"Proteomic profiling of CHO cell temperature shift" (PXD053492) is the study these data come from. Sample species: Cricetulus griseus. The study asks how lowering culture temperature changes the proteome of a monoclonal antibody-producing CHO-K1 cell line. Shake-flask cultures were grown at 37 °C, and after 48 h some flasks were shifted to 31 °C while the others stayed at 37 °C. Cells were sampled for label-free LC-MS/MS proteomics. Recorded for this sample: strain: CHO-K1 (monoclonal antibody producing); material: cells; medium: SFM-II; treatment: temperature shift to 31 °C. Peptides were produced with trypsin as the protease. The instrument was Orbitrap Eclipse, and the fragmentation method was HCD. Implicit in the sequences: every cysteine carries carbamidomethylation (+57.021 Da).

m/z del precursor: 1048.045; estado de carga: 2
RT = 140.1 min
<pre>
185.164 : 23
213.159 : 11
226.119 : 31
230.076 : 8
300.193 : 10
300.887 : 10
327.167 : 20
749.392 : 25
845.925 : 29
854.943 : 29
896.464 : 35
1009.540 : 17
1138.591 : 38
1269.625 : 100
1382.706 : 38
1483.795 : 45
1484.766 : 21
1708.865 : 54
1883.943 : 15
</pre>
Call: LVSSPQTIMELFFQEVAR
Chance of being right: 0.99
Other candidates: -
Molecular formula: C95H151N23O28S; Theoretical neutral mass: 2094.0820 Da; Share of listed intensity explained: 82%; Bond coverage: 9 of 17; Residues the ladder does not order: L1-V2, P5-T7, F13-R18
Fragment ions:
- a2, 185.164
- b2, 213.159
- int(PQ), 226.119
- b3, 300.193
- int(PQT), 327.167
- y6, 749.392
- y14-H2O++, 845.925
- y14++, 854.943
- y7, 896.464
- y8, 1009.540
- y9, 1138.591
- y10, 1269.625
- y11, 1382.706
- y14, 1708.865